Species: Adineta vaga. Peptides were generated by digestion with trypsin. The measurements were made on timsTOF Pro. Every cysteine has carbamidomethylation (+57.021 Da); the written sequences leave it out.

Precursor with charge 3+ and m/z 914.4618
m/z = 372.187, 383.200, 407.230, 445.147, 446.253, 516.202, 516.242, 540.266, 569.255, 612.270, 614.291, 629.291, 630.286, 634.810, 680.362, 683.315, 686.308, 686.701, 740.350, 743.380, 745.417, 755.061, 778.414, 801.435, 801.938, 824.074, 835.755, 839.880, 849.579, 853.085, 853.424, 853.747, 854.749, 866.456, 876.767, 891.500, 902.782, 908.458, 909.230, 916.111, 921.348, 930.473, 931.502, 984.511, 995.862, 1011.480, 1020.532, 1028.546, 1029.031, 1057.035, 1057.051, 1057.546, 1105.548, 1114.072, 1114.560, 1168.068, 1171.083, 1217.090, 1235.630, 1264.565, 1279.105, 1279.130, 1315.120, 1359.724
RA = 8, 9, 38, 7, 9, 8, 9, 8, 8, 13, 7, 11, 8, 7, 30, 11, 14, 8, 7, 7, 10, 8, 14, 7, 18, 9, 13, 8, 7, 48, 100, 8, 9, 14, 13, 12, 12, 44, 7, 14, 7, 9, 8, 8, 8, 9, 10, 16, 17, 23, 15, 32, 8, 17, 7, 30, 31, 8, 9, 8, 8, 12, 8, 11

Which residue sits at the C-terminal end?
K = lysine.

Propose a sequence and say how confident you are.
IASENNGPVEENKPIEELKQDPYK - confident, 99%

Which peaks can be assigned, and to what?
372.187 (int(ENK)), 383.200 (b4-H2O), 407.230 (y3), 446.253 (y7(2+)), 612.270 (b6-NH3), 629.291 (b6), 680.362 (y11(2+)), 683.315 (b13-NH3(2+)), 686.308 (b7), 778.414 (y6), 801.435 (y13(2+)), 824.074 (y21(3+)), 853.085 (y22(3+)), 853.424 (y22(3+)+i), 876.767 (y23(3+)), 891.500 (y7), 908.458 (precursor-H2O(3+)), 930.473 (y15(2+)), 1011.480 (b10), 1020.532 (y8), 1028.546 (y17(2+)), 1057.051 (y18(2+)), 1057.546 (y18(2+)+i), 1105.548 (y19-NH3(2+)), 1114.072 (y19(2+)), 1168.068 (b21(2+)), 1171.083 (y20(2+)), 1279.130 (y22(2+)), 1359.724 (y11)